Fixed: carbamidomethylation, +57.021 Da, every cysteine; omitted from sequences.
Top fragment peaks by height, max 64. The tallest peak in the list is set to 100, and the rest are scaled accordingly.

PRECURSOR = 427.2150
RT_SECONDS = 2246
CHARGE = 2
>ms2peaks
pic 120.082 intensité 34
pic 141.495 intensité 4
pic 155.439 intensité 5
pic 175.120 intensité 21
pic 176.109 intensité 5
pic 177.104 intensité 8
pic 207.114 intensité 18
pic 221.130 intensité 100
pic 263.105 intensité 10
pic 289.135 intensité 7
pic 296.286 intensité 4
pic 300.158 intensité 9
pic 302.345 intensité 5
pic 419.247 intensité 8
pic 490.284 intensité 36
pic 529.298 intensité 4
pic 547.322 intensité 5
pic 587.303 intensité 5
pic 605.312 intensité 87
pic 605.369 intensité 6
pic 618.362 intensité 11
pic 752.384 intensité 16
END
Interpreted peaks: 175.120 = y1, 419.247 = y3, 490.284 = y4, 605.312 = y5, 752.384 = y6, 289.135 = y2-NH3, 587.303 = y5-H2O, 221.130 = a2, 263.105 = int FD, 300.158 = int DAL, 120.082 = F immonium
Peptide call: TFDALMR
Confidence in the match: high, 99%
Modifications: none | Mass error: -1.1 ppm | Explained intensity: 81% | Bonds covered: 5 of 6 | Order not shown by the fragments: L5-M6

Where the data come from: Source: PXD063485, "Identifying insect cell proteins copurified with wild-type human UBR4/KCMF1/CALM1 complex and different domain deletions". The sample under study is from Trichoplusia ni. Sample details: strain: High Five cells; material: purified recombinant human UBR4/KCMF1/CALM1 complex with copurified insect proteins; extract: HisTrap affinity and size-exclusion purification. The peptides come from proteins digested with trypsin. Run on Orbitrap Exploris 480, fragmented with HCD.